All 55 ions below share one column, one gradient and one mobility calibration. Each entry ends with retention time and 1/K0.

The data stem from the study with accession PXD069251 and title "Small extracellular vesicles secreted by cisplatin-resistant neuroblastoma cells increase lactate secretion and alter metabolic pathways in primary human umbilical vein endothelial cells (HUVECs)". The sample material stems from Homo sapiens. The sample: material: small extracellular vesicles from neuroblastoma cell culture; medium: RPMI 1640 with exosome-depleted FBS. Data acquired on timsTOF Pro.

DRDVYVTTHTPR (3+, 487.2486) RT 11.9 min; 1/K0 = 0.791
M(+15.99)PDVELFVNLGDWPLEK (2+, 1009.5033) RT 56.4 min; 1/K0 = 1.160
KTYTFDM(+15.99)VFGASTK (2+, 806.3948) RT 29.1 min; 1/K0 = 1.044
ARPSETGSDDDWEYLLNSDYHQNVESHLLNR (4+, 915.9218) RT 39.2 min; 1/K0 = 1.049
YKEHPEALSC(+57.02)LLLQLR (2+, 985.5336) RT 39.8 min; 1/K0 = 1.154
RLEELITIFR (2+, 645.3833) RT 41.0 min; 1/K0 = 0.947
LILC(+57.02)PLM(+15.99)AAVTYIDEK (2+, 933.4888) RT 52.7 min; 1/K0 = 1.123
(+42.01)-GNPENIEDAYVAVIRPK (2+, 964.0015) RT 43.3 min; 1/K0 = 1.215
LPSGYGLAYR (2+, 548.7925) RT 26.3 min; 1/K0 = 0.876
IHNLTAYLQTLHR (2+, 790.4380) RT 29.2 min; 1/K0 = 1.091
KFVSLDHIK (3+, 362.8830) RT 16.4 min; 1/K0 = 0.705
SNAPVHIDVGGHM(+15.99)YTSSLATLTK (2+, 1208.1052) RT 31.1 min; 1/K0 = 1.251
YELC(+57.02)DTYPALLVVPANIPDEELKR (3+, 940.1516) RT 49.8 min; 1/K0 = 1.193
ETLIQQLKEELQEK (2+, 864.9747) RT 43.2 min; 1/K0 = 1.130
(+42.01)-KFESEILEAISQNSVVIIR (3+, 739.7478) RT 56.4 min; 1/K0 = 0.983
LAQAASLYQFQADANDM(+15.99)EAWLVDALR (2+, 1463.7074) RT 56.9 min; 1/K0 = 1.369
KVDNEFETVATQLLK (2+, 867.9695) RT 43.0 min; 1/K0 = 1.112
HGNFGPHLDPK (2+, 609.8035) RT 11.5 min; 1/K0 = 0.912
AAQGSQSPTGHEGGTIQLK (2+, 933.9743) RT 14.2 min; 1/K0 = 1.163
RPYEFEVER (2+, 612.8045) RT 18.2 min; 1/K0 = 0.915
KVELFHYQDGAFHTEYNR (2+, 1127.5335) RT 25.8 min; 1/K0 = 1.197
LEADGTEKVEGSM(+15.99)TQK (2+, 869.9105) RT 10.7 min; 1/K0 = 1.061
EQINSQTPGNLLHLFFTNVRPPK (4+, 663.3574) RT 49.9 min; 1/K0 = 0.908
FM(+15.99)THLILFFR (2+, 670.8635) RT 42.8 min; 1/K0 = 0.976
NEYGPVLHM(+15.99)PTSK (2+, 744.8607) RT 16.1 min; 1/K0 = 0.995
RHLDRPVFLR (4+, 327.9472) RT 14.7 min; 1/K0 = 0.695
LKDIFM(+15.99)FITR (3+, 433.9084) RT 39.8 min; 1/K0 = 0.765
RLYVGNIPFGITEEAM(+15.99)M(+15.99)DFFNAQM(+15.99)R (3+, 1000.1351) RT 51.6 min; 1/K0 = 1.016
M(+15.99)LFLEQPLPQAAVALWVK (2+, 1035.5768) RT 57.1 min; 1/K0 = 1.205
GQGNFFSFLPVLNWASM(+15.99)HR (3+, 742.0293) RT 58.5 min; 1/K0 = 0.941
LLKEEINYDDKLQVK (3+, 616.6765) RT 24.7 min; 1/K0 = 0.863
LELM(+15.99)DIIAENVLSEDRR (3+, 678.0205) RT 45.8 min; 1/K0 = 0.931
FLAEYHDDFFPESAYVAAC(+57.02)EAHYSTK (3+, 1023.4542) RT 41.2 min; 1/K0 = 1.198
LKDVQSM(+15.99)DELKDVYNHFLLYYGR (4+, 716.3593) RT 43.0 min; 1/K0 = 0.960
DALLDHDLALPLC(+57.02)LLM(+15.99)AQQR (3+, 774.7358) RT 55.3 min; 1/K0 = 1.024
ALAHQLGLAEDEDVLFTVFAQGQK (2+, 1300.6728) RT 52.9 min; 1/K0 = 1.311
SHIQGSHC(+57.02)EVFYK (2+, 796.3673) RT 11.9 min; 1/K0 = 1.061
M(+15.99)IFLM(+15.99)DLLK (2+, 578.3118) RT 45.9 min; 1/K0 = 0.899
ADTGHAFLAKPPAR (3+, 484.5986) RT 13.9 min; 1/K0 = 0.860
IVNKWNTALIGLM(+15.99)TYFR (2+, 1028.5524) RT 47.5 min; 1/K0 = 1.224
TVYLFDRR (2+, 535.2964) RT 21.3 min; 1/K0 = 0.869
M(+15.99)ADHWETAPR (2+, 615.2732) RT 11.4 min; 1/K0 = 0.900
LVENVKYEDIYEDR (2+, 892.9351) RT 26.4 min; 1/K0 = 1.116
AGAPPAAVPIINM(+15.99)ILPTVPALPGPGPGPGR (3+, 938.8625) RT 57.3 min; 1/K0 = 1.112
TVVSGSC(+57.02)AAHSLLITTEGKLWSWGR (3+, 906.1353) RT 45.1 min; 1/K0 = 1.123
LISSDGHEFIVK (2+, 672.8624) RT 24.2 min; 1/K0 = 1.004
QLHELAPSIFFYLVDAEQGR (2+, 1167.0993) RT 55.8 min; 1/K0 = 1.255
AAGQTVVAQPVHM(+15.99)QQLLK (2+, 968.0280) RT 22.0 min; 1/K0 = 1.230
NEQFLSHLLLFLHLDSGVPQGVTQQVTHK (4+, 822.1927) RT 54.2 min; 1/K0 = 1.024
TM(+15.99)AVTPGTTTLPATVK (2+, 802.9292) RT 24.8 min; 1/K0 = 1.026
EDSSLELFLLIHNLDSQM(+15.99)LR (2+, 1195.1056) RT 55.1 min; 1/K0 = 1.367
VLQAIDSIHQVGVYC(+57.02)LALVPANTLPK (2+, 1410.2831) RT 49.2 min; 1/K0 = 1.394
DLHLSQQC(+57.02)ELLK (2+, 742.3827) RT 28.1 min; 1/K0 = 1.021
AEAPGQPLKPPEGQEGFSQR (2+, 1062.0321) RT 21.3 min; 1/K0 = 1.142
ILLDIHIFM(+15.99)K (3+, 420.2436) RT 42.0 min; 1/K0 = 0.770